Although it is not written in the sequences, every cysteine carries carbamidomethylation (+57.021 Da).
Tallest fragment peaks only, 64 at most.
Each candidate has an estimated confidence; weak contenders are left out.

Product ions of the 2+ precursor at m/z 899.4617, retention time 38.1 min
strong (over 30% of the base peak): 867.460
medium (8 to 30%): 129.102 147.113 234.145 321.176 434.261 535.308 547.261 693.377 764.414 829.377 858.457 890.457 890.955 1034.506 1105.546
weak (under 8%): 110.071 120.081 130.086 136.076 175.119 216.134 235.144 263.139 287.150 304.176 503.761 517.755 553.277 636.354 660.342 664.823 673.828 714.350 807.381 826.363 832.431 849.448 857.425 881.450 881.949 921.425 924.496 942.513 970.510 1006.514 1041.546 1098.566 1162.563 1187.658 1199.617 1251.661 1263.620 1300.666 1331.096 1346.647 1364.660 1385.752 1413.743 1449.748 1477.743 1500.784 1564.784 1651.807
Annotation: F immonium 120.08, y1-H2O 129.10, y1-NH3 130.09, y1 147.11, y2-H2O 216.13, y2 234.15, b2-NH3 287.15, b2 304.18, y3 321.18, y4 434.26, b8++ 517.76, y5 535.31, b4 547.26, b9++ 553.28, y6 636.35, b5 660.34, b12-H2O++ 673.83, y7 693.38, y8 764.41, b6 807.38, b7-CH4SO 857.43, precursor-CH4SO++ 867.46, precursor-H2O++ 890.46, precursor-NH3++ 890.96, b7 921.43, b8-CH4SO 970.51, a8 1006.51, b8 1034.51, b9-CH4SO 1041.55, b10-CH4SO 1098.57, b9 1105.55, b10 1162.56, y12-CH4SO 1187.66, b11-CH4SO 1199.62, y12 1251.66, b11 1263.62, b12-CH4SO 1300.67, b12-H2O 1346.65, b12 1364.66, b13-CH4SO 1413.74, a13 1449.75, b13 1477.74, b14-CH4SO 1500.78, b14 1564.78, b15 1651.81
Top candidate: FRQDLM(ox)NIAGTTLSSK 99%
Mass error: -0.1 ppm
Explained intensity: 82%
Bonds covered: 13 of 15
Protein match: T-complex protein 1 subunit beta (CCT2, P78371)
Position in protein: 155-170
Precursor neutral mass: 1796.909 Da

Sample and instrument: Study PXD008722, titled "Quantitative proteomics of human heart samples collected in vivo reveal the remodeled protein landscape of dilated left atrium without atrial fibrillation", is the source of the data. The sample under study is from Homo sapiens. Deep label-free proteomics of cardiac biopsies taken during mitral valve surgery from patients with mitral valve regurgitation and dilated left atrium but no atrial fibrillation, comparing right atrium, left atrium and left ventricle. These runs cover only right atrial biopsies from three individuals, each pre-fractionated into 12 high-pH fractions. Conditions of this sample: material: right atrium biopsy; clinical group: mitral valve regurgitation; fraction: 4. Digestion enzyme: trypsin. MS/MS on Q Exactive, fragmentation by HCD.